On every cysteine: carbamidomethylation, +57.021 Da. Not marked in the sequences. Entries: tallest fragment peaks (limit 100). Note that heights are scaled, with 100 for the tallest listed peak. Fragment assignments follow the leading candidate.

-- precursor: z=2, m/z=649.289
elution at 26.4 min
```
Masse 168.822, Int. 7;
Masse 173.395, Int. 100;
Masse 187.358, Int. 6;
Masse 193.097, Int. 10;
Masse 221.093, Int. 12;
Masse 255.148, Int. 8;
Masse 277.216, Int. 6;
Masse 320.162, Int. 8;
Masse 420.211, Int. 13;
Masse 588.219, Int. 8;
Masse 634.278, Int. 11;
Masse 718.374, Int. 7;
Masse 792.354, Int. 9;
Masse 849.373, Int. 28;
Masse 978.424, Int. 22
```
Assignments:
193.097,a2
221.093,b2
255.148,y2
320.162,b3
634.278,y5
792.354,y7
849.373,y8
978.424,y9
Proposed peptide: GYVEGASYTDVH
Estimated probability: 99%
Chemical formula: C57H80N14O21; Calculated mass: 1296.5622 Da; Matched intensity: 42%; Cleavages seen: 6 of 11; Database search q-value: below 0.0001; Species: Ferrimicrobium acidiphilum; Precursor neutral mass: 1296.563 Da; Peptide ends: one end was not made by the enzyme; Stretches of unproven order: G1-Y2, A6-S7, Y8-D10, V11-H12

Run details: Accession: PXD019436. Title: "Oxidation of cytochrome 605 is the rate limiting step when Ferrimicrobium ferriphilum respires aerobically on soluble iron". organism=Ferrimicrobium acidiphilum DSM 19497. Experimental condition: run type: fraction series; strain: DSM 19497; material: cells; fraction: basic reverse phase fraction 03. Protease for the digest: trypsin. The measurements used Orbitrap Fusion as the mass spectrometer and HCD for fragmentation.